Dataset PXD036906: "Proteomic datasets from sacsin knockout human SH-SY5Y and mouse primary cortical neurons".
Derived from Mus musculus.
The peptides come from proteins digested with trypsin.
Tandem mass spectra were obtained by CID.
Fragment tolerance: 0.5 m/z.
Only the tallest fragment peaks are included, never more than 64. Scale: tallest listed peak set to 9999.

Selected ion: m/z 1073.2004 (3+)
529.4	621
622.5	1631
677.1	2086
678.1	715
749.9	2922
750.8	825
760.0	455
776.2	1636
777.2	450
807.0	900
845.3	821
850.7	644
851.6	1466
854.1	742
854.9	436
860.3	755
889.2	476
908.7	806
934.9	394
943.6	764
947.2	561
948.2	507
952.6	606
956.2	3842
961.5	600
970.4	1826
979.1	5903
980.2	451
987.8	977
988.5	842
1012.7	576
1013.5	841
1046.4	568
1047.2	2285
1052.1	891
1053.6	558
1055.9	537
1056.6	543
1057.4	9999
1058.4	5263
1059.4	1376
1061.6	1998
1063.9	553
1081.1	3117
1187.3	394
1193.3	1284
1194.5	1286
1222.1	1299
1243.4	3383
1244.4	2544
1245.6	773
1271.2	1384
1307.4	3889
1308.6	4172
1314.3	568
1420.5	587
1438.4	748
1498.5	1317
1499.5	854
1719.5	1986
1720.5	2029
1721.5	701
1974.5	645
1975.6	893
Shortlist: {"[TMT6plex]-IGPGSGFSNFNPNSNPSAWPALVQEGTSR": "confident, 99%"}
Mods: a TMT 6/10/11-plex tag on the N-terminus; Elemental formula: C139[13C]4H214N39[15N]O45; Share of listed intensity explained: 66%; Cleavages seen: 15 of 28; Protein match: Trinucleotide repeat-containing gene 6B protein (Tnrc6b, Q8BKI2); Protein positions: 330-358; Protein's organism: Mus musculus; Order taken from the database: G2-F7, S8-N9, P12-N13, P20-A21, Q24-R29
Peak labels:
1057.4 → y10
979.1 → b18-18(2+)
1058.4 → y10 M+1
1307.4 → b11
956.2 → y18(2+)
1243.4 → y11
1081.1 → b19(2+)
749.9 → y14(2+)
1244.4 → y11 M+1
677.1 → y6
1720.5 → b15 M+1
1719.5 → b15
776.2 → y7
1271.2 → b23(2+)
1498.5 → y14
1193.3 → b10
987.8 → b18(2+)
807.0 → y15(2+)
1499.5 → y14 M+1
1013.5 → y19(2+)
845.3 → b7
908.7 → b16(2+)
860.3 → b15(2+)
1438.4 → y28(2+)
678.1 → y6 M+1
850.7 → y16(2+)
1046.4 → b9
1314.3 → y12
889.2 → y8
777.2 → y7 M+1
1187.3 → y22(2+)